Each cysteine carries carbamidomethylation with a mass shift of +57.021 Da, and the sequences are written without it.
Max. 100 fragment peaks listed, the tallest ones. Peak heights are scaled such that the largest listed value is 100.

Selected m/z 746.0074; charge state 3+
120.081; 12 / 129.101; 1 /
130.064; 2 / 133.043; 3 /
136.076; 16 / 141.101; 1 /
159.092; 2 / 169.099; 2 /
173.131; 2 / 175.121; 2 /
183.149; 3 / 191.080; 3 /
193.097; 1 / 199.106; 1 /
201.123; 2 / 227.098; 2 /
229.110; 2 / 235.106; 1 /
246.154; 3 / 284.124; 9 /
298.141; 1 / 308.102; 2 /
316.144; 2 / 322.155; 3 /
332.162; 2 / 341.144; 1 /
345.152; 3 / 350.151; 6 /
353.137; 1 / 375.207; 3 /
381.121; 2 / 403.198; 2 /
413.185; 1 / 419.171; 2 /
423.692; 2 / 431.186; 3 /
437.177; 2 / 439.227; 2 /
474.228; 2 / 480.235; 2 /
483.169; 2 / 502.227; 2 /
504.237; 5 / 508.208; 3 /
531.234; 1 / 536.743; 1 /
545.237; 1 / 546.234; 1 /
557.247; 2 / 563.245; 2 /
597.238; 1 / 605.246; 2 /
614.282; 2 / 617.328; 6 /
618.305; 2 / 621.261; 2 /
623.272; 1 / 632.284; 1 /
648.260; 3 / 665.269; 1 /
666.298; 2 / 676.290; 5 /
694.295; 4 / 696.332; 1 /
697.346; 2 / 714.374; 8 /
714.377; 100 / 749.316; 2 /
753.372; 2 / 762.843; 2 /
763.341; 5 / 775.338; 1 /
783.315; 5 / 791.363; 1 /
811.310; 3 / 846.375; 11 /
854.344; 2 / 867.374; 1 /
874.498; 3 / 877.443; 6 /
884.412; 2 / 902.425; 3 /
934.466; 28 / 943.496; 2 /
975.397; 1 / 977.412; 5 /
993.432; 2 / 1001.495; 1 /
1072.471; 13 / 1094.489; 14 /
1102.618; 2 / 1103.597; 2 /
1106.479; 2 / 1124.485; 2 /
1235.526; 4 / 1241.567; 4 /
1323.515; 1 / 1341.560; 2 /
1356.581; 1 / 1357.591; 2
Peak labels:
175.121,y1+ +R
563.245,y4+ +CMP
749.316,y5+ +W
846.375,y6+ +P
423.692,y6++
1072.471,y8+ +PE
536.743,y8++
1235.526,y9+ +Y
902.425,b8+
1001.495,b9+ +V
775.338,y12-NH3++
439.227,b4-NH3+
753.372,b7-H2O+
884.412,b8-H2O+
133.043,Imm-C(cam)
136.076,Imm-Y
159.092,Imm-W
Best hit: INDLDVTMVYPEPWCMPR - fairly confident, 90%
PTMs: only the fixed ones
Formula: C99H150N24O29S3
Precursor mass error: -7.1 ppm
Bond coverage: 7 of 17
Protein match: monodehydroascorbate reductase (NADH) (E5676_scaffold352G003660, A0A5D3DNM4)
Position in protein: 184-201
Residues whose order the peaks leave open: I1-M8, P11-E12, C15-P17

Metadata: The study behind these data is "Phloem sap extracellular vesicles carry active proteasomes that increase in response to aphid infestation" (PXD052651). The sample was taken from Cucumis melo var. momordica. Sample conditions: material: phloem sap extracellular vesicles. The peptides come from proteins digested with trypsin. MS used: TripleTOF 5600.